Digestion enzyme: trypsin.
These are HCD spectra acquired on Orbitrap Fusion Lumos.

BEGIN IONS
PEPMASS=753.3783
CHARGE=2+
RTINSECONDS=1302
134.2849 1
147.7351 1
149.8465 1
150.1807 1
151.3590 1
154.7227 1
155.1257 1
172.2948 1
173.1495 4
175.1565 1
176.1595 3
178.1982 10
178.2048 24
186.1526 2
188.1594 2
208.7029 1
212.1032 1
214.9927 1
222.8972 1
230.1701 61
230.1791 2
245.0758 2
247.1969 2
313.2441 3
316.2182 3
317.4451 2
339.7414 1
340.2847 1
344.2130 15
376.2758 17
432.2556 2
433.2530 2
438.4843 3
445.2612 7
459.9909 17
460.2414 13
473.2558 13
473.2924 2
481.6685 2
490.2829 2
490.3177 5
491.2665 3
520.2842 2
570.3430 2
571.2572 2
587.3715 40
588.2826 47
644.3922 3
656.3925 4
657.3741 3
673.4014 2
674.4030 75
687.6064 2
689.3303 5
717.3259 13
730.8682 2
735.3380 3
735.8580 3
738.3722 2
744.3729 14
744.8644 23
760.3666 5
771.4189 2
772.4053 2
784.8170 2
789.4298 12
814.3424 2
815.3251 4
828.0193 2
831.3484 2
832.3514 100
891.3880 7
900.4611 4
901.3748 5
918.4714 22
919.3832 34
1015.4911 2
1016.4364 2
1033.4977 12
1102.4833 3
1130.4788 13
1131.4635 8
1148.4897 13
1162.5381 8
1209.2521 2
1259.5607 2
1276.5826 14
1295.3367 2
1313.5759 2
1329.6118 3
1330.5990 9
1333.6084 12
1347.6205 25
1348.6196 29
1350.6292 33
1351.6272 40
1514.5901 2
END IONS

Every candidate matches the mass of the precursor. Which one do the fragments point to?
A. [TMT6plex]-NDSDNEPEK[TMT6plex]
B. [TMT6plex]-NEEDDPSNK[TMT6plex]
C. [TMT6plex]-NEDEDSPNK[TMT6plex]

C, that is, [TMT6plex]-NEDEDSPNK[TMT6plex].

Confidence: 99%
Assigned peaks: 832.3514 b5, 674.4030 y4, 230.1701 whole tag, 588.2826 b3, 587.3715 y3, 919.3832 b6, 744.8644 p-NH3++, 918.4714 y6, 376.2758 y1, 344.2130 b1, 744.3729 p-H2O++, 717.3259 b4, 473.2558 b2, 1130.4788 b8, 789.4298 y5, 1033.4977 y7, 1162.5381 y8, 891.3880 a6, 445.2612 a2, 689.3303 a4, 490.3177 y2, 901.3748 b6-H2O, 900.4611 y6-H2O, 815.3251 b5-NH3, 656.3925 y4-H2O, 657.3741 y4-NH3, 1102.4833 a8, 316.2182 a1, 771.4189 y5-H2O, 772.4053 y5-NH3, 1015.4911 y7-H2O, 814.3424 b5-H2O, 473.2924 y2-NH3, 1016.4364 b7, 571.2572 b3-NH3, 570.3430 y3-NH3, 245.0758 ED internal, 212.1032 PN internal